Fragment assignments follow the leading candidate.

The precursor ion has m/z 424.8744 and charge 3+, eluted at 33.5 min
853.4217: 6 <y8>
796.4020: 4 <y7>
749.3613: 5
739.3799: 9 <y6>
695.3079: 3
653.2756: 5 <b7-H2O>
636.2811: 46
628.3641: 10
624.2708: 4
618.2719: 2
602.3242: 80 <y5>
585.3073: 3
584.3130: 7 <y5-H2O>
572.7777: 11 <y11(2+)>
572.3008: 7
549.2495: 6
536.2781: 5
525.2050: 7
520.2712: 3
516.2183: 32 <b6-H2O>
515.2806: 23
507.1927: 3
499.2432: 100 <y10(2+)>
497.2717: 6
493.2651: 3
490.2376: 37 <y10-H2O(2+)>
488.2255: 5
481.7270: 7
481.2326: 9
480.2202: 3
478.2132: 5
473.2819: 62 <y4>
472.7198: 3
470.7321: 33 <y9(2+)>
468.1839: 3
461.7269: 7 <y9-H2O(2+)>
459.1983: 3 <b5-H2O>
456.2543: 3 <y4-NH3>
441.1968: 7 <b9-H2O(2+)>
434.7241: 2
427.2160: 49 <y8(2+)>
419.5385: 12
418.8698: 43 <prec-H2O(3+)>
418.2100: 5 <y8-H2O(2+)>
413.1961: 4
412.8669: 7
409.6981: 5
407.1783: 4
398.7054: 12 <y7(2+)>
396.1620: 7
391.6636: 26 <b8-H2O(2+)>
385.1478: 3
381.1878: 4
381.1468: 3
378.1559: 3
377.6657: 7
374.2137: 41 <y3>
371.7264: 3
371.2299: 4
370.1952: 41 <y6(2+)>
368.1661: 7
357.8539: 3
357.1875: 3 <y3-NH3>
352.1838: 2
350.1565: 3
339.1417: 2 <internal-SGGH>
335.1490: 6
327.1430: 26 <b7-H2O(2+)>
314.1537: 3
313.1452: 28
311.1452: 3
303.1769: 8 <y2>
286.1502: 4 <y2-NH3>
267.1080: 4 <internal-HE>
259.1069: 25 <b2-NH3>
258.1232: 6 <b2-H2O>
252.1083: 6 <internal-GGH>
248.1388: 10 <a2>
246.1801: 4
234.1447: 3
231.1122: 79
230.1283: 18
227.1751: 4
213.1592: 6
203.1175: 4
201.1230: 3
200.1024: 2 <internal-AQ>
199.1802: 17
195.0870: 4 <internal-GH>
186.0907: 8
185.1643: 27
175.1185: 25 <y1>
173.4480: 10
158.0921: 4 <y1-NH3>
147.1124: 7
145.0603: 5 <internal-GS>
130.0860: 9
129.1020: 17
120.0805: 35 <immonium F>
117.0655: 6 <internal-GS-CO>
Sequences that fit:
1) QFGSGGHEVAQR (confident)
Calculated mass: 1271.6007 Da
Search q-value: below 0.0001

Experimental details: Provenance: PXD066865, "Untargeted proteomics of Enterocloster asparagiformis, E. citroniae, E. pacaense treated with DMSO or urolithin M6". Proteolysis: trypsin. Source instrument: Orbitrap Fusion.